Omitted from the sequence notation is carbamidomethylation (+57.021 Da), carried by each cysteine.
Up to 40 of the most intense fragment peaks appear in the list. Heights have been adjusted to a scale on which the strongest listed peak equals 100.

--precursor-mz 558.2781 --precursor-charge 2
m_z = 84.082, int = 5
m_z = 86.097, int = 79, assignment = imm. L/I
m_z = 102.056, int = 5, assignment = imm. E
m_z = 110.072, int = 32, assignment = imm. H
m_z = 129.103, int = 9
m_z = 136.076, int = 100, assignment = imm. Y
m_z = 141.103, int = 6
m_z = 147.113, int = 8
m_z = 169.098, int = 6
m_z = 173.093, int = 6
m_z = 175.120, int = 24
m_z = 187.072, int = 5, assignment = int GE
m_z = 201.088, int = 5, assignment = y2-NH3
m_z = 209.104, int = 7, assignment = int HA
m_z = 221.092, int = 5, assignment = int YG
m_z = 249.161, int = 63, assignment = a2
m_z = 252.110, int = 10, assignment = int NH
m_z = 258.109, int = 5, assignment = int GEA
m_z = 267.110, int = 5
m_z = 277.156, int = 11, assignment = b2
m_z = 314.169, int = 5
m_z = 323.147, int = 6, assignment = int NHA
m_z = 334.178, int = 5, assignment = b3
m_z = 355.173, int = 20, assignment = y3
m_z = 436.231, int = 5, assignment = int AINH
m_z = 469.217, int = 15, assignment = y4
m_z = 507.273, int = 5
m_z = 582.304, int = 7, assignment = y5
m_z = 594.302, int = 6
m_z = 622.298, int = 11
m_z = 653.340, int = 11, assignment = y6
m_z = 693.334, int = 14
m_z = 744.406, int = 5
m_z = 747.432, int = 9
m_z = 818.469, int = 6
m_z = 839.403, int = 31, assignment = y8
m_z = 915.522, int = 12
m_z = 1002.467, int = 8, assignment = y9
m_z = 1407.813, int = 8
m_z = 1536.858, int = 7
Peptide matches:
  LYGEAINHAQ (0.99)
Chemical formula: C49H74N14O16; Calculated mass: 1114.5407 Da; Error: +0.8 ppm; Bond coverage: 7 of 9; Protein match: Glucose-6-phosphate dehydrogenase subunit (SRIMR7_31465, A0ABY3Z8Q1); Residues: 101-110; Residues whose order the peaks leave open: H8-Q10

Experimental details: The biological source of the sample is Streptomyces rimosus subsp. rimosus. The sample: material: cells. The protein sample was treated with trypsin for digestion. Mass spectrometer used: Q Exactive HF. Charge deconvolution was applied to those fragments whose charge was readable.